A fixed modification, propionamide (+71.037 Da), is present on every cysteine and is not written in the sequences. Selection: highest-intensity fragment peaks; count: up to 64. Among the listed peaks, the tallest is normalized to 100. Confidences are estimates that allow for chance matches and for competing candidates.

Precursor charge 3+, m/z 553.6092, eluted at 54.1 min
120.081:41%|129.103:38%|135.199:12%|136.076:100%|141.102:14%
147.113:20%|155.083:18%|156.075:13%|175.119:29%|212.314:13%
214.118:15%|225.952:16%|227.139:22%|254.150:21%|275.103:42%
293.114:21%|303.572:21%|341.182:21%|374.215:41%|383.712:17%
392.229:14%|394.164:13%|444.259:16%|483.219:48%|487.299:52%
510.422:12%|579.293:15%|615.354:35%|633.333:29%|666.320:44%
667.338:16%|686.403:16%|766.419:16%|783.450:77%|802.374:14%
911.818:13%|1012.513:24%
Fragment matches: 175.119 = y1 | 374.215 = y3 | 487.299 = y4 | 615.354 = y5 | 686.403 = y6 | 783.450 = y7 | 392.229 = y7^2 | 1012.513 = y10 | 633.333 = y13^2 | 293.114 = b2 | 394.164 = b3 | 766.419 = y7-17 | 383.712 = y7-17^2 | 275.103 = b2-18 | 155.083 = int. PG | 214.118 = int. GVG | 254.150 = int. PGV | 483.219 = int. PGVGGD | 136.076 = Imm-Y
Putative IDs:
1. [+42.0106]-SYTPGVGGDPAQLAQR (secure, 99%)
Mods: acetylation on the N-terminus | Molecular formula: C71H111N21O25 | Calculated monoisotopic mass: 1657.8060 Da | Precursor mass error: -0.1 ppm | Explained intensity: 64% | Bonds covered: 9 of 15 | Species: Bos taurus | Observed mass: 1657.806 Da | Order not fixed by the main ion series: S1-Y2, P4-V6, G7-D9, A14-Q15

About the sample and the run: Source organism: Bos taurus. Recorded for this sample: strain: German Holstein; material: kidney cortex and medulla; medium: total mixed ration, 15% crude protein. enzyme=trypsin. Spectrometer: Q Exactive HF.